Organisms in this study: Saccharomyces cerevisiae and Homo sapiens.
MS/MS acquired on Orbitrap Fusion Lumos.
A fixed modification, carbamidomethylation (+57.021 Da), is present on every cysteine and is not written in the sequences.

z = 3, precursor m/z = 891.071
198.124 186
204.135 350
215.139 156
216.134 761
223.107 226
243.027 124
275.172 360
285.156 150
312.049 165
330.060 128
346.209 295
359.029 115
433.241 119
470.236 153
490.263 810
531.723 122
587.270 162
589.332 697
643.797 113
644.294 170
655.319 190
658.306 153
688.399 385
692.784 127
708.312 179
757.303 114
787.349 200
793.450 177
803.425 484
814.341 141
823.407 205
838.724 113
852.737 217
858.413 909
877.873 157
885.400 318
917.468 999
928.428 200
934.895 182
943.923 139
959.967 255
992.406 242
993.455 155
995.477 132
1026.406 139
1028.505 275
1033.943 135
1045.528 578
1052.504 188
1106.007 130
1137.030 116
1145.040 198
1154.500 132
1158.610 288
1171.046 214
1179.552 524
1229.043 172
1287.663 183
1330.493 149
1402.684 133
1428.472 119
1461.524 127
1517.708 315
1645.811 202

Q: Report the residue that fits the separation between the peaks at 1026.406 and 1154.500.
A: Gap of 128.094 observed, consistent with residue mass 128.095 for lysine (K).

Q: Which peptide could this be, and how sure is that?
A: {"SKS[Phospho]NANASWKDDELQNDVVGSAAGK": "fairly high"}

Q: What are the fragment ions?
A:
204.135  y2 +GK
275.172  y3 +A
346.209  y4 +A
433.241  y5 +S
490.263  y6 +G
589.332  y7 +V
688.399  y8 +V
803.425  y9 +D
917.468  y10 +N
1045.528  y11 +Q
1158.610  y12 +L
1287.663  y13 +E
1402.684  y14 +D
1517.708  y15 +D
1645.811  y16 +K
823.407  y16(2+)
959.967  y18(2+) +SW
995.477  y19(2+) +A
1052.504  y20(2+) +N
1145.040  y22(2+) +NA
216.134  b2 +SK
1026.406  b9
1154.500  b10 +K
692.784  b12(2+) +DD
757.303  b13(2+) +E
877.873  b15(2+) +LQ
934.895  b16(2+) +N
992.406  b17(2+) +D
1028.505  y11-NH3
1179.552  y23-H3PO4(2+)
198.124  b2-H2O
285.156  b3-H3PO4
470.236  b5-H3PO4
655.319  b7-H3PO4
928.428  b9-H3PO4
643.797  b12-H3PO4(2+)
708.312  b13-H3PO4(2+)
858.413  parent-H3PO4(3+)
885.400  parent-NH3(3+)
644.294  b12-H3PO4(2+) 13C